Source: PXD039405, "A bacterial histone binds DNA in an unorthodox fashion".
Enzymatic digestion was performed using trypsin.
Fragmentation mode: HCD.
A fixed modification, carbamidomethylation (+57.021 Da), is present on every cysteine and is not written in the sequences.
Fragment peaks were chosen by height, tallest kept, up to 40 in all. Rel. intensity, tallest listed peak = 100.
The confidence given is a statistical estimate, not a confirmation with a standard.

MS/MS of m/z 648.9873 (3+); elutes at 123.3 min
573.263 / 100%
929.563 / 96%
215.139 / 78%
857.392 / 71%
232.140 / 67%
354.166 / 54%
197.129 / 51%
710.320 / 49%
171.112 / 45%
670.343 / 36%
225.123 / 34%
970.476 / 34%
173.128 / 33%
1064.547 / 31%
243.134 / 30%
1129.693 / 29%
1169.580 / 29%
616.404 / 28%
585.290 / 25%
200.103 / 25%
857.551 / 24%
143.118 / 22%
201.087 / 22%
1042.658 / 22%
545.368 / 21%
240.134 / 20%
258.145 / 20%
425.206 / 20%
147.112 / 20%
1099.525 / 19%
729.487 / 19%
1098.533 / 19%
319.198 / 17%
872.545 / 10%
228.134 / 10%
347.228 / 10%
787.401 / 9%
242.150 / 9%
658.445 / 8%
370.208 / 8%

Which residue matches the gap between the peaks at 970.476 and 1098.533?
They sit 128.057 apart, and that matches glutamine (Q) (residue mass 128.059).

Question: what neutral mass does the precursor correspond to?
1943.940 Da [(m/z − 1.00728) × 3].

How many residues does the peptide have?
Residues: 17.

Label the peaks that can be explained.
mz,ion
232.140,y2 +GR
573.263,y5 +PED
710.320,y6 +H
857.392,y7 +F
970.476,y8 +I
1098.533,y9 +Q
1169.580,y10 +A
585.290,y10 2+
670.343,y12 2+ +GI
787.401,y14 2+ +AY
243.134,b2 +EL
225.123,b2-H2O
354.166,b3-H2O
425.206,b4-H2O
215.139,a2
143.118,GI-CO internal
171.112,GI internal
200.103,AQ internal
201.087,EA internal
242.150,QI internal
370.208,GIAQ internal

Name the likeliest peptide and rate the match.
ELEAYGIAQIFHPEDGR
Conf.: 0.99

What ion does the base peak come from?
The signal at m/z 573.263 corresponds to y5, namely the last 5 residues (PEDGR), charge 1+.

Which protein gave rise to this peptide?
Fused isobutyryl-CoA mutase (icmF, A0A162G9V9, Bdellovibrio bacteriovorus), residues 108 to 124.

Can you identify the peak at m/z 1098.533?
That peak, m/z 1098.533, is y9: the last 9 residues (QIFHPEDGR), charge 1+.

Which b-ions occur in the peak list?
b2.